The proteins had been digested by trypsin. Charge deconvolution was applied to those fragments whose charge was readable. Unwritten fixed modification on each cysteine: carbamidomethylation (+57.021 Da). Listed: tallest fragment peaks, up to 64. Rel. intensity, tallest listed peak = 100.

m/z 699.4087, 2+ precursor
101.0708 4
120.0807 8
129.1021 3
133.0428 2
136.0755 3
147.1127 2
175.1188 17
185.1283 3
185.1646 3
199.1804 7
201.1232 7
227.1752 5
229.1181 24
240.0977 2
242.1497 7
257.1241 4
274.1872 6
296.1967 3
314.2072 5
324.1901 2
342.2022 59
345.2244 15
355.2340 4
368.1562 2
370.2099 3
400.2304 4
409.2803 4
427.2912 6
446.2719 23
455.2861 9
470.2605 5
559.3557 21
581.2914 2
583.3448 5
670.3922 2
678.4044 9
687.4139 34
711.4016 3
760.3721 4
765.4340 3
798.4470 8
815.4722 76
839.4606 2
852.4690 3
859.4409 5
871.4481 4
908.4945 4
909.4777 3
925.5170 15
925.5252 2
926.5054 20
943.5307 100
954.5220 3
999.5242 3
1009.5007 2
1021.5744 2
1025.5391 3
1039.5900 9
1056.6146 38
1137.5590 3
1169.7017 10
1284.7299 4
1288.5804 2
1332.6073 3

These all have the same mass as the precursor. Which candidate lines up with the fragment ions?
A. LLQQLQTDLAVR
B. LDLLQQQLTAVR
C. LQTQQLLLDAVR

B.

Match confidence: 99%
Assigned peaks: 101.0708 imm. Q, 175.1188 y1, 199.1804 LL-CO internal, 201.1232 a2, 227.1752 LL internal, 229.1181 b2, 242.1497 LQ internal, 257.1241 QQ internal, 274.1872 y2, 314.2072 a3, 324.1901 b3-H2O, 342.2022 b3, 345.2244 y3, 355.2340 LLQ internal, 370.2099 LQQ internal, 427.2912 a4, 446.2719 y4, 455.2861 b4, 470.2605 DLLQ internal, 559.3557 y5, 583.3448 b5, 670.3922 y6-NH3, 687.4139 y6, 711.4016 b6, 798.4470 y7-NH3, 815.4722 y7, 839.4606 b7, 925.5252 y8-H2O, 926.5054 y8-NH3, 943.5307 y8, 1039.5900 y9-NH3, 1056.6146 y9, 1169.7017 y10, 1284.7299 y11